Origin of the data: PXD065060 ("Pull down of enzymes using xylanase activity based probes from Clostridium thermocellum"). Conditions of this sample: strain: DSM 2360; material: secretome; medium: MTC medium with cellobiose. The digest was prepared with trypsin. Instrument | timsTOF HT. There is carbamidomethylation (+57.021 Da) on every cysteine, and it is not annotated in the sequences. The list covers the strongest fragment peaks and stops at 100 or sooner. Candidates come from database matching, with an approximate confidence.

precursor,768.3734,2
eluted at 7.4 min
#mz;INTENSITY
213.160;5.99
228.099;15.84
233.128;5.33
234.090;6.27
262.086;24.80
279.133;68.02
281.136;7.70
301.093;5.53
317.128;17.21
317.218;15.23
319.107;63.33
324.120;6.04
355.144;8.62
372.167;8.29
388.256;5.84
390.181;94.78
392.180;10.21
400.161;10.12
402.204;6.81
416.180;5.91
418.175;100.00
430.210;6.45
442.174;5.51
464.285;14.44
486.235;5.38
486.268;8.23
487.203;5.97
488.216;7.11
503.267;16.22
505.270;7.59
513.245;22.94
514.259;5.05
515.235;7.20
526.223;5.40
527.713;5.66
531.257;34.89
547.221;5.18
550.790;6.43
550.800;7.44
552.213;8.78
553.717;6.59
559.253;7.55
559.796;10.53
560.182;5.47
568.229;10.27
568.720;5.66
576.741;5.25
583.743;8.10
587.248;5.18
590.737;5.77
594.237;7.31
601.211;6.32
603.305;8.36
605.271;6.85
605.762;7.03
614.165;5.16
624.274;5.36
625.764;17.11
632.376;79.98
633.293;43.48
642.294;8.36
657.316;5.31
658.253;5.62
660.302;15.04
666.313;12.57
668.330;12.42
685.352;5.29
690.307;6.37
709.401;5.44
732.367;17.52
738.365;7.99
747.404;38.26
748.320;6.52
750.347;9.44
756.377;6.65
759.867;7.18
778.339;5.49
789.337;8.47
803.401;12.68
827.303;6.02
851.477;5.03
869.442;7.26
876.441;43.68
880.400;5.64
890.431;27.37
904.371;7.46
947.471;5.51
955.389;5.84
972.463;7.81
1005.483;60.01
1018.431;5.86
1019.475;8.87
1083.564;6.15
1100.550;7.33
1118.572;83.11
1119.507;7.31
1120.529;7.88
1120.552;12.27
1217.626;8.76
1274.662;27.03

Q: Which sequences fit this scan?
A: {"TCGVIEEDPAFGIK": 0.99}

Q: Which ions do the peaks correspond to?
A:
213.160  internal-VI
234.090  a2
262.086  b2
301.093  b3-H2O
317.128  internal-CGV
317.218  y3
319.107  b3
390.181  a4
400.161  b4-H2O
418.175  b4
430.210  y8-NH3^2
464.285  y4
486.268  internal-PAFGI
487.203  internal-IEED
503.267  a5
513.245  b5-H2O
531.257  b5
550.790  y10-H2O^2
559.796  y10^2
632.376  y6
642.294  b6-H2O
660.302  b6
747.404  y7
759.867  p-NH3^2
789.337  b7
876.441  y8
904.371  b8
1005.483  y9
1100.550  y10-H2O
1118.572  y10
1217.626  y11
1274.662  y12

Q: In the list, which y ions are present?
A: y3, y4, y6, y7, y8, y9, y10, y11 and y12.

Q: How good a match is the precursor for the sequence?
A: The m/z calculates to 768.3741, so the error is -1.0 ppm.

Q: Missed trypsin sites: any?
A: None present.